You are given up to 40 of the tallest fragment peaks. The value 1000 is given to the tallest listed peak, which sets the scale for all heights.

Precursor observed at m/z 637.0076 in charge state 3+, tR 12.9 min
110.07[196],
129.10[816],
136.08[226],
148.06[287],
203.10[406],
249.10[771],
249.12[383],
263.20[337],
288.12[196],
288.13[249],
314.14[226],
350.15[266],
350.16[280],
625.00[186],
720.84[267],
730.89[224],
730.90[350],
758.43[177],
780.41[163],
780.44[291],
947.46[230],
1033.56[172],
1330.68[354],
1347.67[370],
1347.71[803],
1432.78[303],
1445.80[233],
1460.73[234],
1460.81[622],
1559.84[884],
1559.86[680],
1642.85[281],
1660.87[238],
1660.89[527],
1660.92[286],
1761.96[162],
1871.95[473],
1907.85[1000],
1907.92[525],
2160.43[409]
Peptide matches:
1. GTKTTIRLM[+15.9949]NSQLVTTE (confidence 0.90)
PTMs: oxidation on M9
Formula: C79H141N23O29S
Theoretical neutral mass: 1907.9986 Da
Matched intensity: 31%
Source protein: Beta-galactoside alpha-2,6-sialyltransferase 1 (ST6GAL1, P15907)
Residues: 224-240
Observed mass: 1908.001 Da
Peak identities: 1347.71: b12, 249.10: y2, 1559.86: b14, 1460.81: b13, 1330.68: b12-NH3, 780.44: b14 2+, 148.06: y1, 1660.92: b15, 350.15: y3, 730.89: b13 2+, 1761.96: b16

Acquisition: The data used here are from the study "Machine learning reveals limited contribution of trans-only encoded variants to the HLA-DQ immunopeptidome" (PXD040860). The sample is from Homo sapiens. Recorded for this sample: run type: fraction series; strain: IHW09084; material: HLA-homozygous B lymphoblastoid cells; medium: RPMI with 15% fetal bovine serum and sodium pyruvate; extract: HLA-DQ-bound peptides (SPVL3 antibody affinity eluate); fraction: RP-HPLC fraction 21. Peptides analyzed as is, no protease digest. The instrument used was TripleTOF 5600.